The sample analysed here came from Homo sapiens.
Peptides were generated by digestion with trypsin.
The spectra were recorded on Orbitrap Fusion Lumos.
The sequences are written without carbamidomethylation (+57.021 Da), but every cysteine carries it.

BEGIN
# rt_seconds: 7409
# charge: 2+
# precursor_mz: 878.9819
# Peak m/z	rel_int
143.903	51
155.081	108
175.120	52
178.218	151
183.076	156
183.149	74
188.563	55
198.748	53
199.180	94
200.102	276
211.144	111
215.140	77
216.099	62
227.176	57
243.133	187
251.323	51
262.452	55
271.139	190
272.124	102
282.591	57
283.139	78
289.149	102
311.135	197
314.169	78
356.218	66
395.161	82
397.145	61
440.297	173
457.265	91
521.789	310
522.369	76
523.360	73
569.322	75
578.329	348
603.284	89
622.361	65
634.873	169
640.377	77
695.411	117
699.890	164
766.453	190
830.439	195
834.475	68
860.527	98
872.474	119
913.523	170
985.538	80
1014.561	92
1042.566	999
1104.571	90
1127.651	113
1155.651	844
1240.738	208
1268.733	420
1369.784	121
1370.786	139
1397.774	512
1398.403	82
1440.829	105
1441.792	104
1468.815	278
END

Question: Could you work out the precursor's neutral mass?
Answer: The m/z less the proton mass (1.00728), all multiplied by 2, is 1755.949 Da.

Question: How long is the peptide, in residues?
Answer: 17 residues.

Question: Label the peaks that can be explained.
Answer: b10 = 1042.566; b11 = 1155.651; b13 = 1397.774; b12 = 1268.733; b11++ = 578.329; b10++ = 521.789; b14 = 1468.815; int AQ = 200.102; a12 = 1240.738; b8 = 766.453; y3-H2O = 271.139; int EL = 243.133; b4 = 440.297; b9 = 913.523; b12++ = 634.873; a13 isotope = 1370.786; a13 = 1369.784; b7 = 695.411; a11 = 1127.651; int PG = 155.081; y3 = 289.149; y3-NH3 = 272.124; int II-CO = 199.180; b9++ = 457.265; int LEA = 314.169; int EL-CO = 215.140; b11-H2O++ = 569.322; int ELL = 356.218; int II = 227.176

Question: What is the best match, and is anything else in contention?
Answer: GIIRPGTAFELLEAQAA (99%)

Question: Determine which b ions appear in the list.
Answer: b4, b7, b8, b9, b10, b11, b12, b13 and b14.

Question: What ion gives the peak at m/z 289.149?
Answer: mz=289.149; ion=y3; description=the last 3 residues (QAA), charge 1+